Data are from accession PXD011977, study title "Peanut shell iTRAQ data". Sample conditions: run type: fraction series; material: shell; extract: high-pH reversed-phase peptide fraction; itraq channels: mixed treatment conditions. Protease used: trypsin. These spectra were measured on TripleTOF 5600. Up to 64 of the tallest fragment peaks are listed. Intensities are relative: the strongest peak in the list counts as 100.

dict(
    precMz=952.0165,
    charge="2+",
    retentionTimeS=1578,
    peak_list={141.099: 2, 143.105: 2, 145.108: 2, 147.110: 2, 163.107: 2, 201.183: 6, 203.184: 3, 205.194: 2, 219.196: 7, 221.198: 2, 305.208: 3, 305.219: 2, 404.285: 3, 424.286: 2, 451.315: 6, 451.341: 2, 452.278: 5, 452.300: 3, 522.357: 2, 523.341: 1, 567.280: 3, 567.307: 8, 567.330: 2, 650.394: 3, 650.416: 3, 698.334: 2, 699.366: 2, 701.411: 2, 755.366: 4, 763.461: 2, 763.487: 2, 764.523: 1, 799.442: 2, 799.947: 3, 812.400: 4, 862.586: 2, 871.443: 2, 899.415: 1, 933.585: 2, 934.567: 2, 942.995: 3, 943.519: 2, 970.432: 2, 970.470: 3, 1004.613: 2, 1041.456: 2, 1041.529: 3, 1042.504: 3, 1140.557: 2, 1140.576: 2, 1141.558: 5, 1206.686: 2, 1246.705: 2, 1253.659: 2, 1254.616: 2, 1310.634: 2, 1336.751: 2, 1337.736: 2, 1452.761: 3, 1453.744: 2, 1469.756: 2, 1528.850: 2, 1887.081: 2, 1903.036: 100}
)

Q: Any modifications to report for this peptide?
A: Affirmative: an iTRAQ 8-plex tag on the N-terminus and an iTRAQ 8-plex tag on K14.

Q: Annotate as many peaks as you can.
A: 424.286 -> a1 | 451.315 -> y1 | 452.278 -> b1 | 522.357 -> y2 | 567.307 -> b2 | 650.416 -> y4 | 755.366 -> b4 | 763.487 -> y5 | 812.400 -> b5 | 899.415 -> b6 | 933.585 -> y7 | 943.519 -> parent-NH3++ | 970.470 -> b7 | 1140.557 -> b9 | 1253.659 -> b10 | 1336.751 -> y12 | 1452.761 -> b13

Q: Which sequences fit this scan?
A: (+304.21)-FDMGGSAAVLGAAK(+304.21) (confidence 99%)